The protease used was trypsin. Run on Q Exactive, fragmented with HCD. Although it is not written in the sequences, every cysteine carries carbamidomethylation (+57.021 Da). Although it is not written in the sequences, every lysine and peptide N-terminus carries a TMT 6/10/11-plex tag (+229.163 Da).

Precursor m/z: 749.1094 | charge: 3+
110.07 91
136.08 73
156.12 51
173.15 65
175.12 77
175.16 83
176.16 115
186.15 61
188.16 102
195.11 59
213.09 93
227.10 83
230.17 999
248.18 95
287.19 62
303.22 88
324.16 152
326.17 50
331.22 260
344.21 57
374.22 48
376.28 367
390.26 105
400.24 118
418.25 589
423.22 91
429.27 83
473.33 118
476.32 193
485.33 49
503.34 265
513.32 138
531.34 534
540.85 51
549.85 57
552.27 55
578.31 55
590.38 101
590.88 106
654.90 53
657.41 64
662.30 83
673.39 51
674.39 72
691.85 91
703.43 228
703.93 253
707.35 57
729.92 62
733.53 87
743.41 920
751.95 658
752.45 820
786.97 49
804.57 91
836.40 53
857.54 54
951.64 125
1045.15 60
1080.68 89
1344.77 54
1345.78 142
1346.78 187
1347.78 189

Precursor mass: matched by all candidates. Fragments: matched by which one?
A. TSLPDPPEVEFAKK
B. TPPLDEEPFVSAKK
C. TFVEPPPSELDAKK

A. The counts of b and y ions that match are 15 for A, 4 for B and 4 for C.

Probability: 0.99
Identified fragments: intact tag = 230.17, b5 = 743.41, y9^2+i = 752.45, y9^2 = 751.95, b2 = 418.25, b3 = 531.34, y1 = 376.28, a3 = 503.34, b1 = 331.22, y8^2+i = 703.93, y8^2 = 703.43, y4^2 = 476.32, internal PPE = 324.16, b3-H2O = 513.32, y4 = 951.64, b2-H2O = 400.24, y6^2+i = 590.88, a2 = 390.26, y6^2 = 590.38, internal PD = 213.09, y3 = 804.57, internal LPDP = 423.22, y5 = 1080.68, a1 = 303.22, y2 = 733.53, internal PE = 227.10, internal PP = 195.11, internal PPEVE = 552.27, y7^2 = 654.90, y5^2 = 540.85, internal LPD = 326.17